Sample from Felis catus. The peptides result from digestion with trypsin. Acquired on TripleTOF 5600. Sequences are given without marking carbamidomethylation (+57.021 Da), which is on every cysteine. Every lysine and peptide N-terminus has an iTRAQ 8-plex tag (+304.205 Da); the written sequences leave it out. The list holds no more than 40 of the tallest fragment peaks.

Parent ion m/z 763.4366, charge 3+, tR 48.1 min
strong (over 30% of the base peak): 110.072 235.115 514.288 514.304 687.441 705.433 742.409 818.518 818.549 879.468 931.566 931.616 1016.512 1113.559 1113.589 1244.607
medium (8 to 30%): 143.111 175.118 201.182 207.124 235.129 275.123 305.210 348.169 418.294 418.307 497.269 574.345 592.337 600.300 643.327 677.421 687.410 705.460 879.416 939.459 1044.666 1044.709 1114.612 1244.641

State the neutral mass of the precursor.
By the relation M = (m/z − 1.00728) × 3, M is 2287.288 Da.

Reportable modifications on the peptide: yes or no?
None to report.

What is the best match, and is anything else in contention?
LSSLIILMPHHVEPLER
Certainty: almost certain

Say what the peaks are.
imm(H) 110.072; y(1) 175.118; internal HH 275.123; intact tag 305.210; b(1) 418.294; y(4)-NH3 497.269; y(4) 514.304; b(3)-H2O 574.345; b(4)-H2O 687.441; b(4) 705.433; y(6) 742.409; b(5) 818.518; y(7) 879.468; b(6) 931.616; y(8) 1016.512; b(7) 1044.709; y(9) 1113.589; y(10) 1244.607

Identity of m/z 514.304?
The peak at m/z 514.304 belongs to y(4), i.e. the last 4 residues (PLER), charge 1+.